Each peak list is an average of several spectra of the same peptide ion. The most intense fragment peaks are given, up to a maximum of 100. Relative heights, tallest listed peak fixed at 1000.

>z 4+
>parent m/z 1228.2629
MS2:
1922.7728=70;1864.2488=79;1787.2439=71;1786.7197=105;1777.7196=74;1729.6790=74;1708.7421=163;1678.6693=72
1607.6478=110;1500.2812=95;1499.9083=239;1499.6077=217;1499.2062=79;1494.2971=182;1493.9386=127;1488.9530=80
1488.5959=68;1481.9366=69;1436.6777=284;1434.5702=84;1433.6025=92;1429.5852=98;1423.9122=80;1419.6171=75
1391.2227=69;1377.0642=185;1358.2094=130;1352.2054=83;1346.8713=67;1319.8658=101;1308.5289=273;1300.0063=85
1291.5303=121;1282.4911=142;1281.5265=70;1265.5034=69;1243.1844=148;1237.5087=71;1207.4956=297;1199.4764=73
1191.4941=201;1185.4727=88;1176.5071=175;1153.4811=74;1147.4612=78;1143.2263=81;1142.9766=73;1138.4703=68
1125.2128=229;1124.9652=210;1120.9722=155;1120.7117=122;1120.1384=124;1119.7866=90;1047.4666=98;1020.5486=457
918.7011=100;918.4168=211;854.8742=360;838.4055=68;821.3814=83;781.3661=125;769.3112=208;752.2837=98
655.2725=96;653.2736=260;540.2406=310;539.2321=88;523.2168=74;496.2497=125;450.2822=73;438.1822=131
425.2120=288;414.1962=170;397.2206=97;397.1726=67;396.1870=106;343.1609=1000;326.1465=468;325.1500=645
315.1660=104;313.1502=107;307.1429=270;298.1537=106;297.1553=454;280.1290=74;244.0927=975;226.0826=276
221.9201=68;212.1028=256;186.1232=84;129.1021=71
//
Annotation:
mz,ion
307.14,y2
438.18,y3
539.23,y4
653.27,y5
781.37,y6
918.42,y7
1047.47,y8
1176.51,y9
1291.53,y10
1419.62,y11
1708.74,y14
854.87,y14++
1207.50,y21++
1308.53,y23++
1377.06,y24++
1433.60,y25++
1678.67,y31++
1786.72,y33++
1319.87,y37+++
1358.21,y38+++
1391.22,y39+++
1499.61,y42+++
244.09,b2
343.16,b3
414.20,b4
838.41,b8
1191.49,b24++
129.10,y1-H2O
1300.01,y23-NH3++
1777.72,y33-H2O++
226.08,b2-H2O
325.15,b3-H2O
396.19,b4-H2O
397.17,b4-NH3
821.38,b8-NH3
315.17,a3
212.10,internal PN
326.15,internal PNN
425.21,internal PNNV
540.24,internal PNNVD
1787.24,y33++ M+1
Match: ENVAPNNVDNN(deam)GVN(deam)TGSGGTMLHSDGSSMNNDGMTKDEEHKNTMC(cam)K (45%); ENVAPNNVDN(deam)N(deam)GVNTGSGGTMLHSDGSSMNNDGMTKDEEHKNTMC(cam)K (20%); ENVAPNN(deam)VDNN(deam)GVNTGSGGTMLHSDGSSMNNDGMTKDEEHKNTMC(cam)K (5%); ENVAPNNVDN(deam)NGVN(deam)TGSGGTMLHSDGSSMNNDGMTKDEEHKNTMC(cam)K (5%)
These differ only in where the modification sits.

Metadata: The sample under study is from Escherichia coli. Fragmentation used: HCD.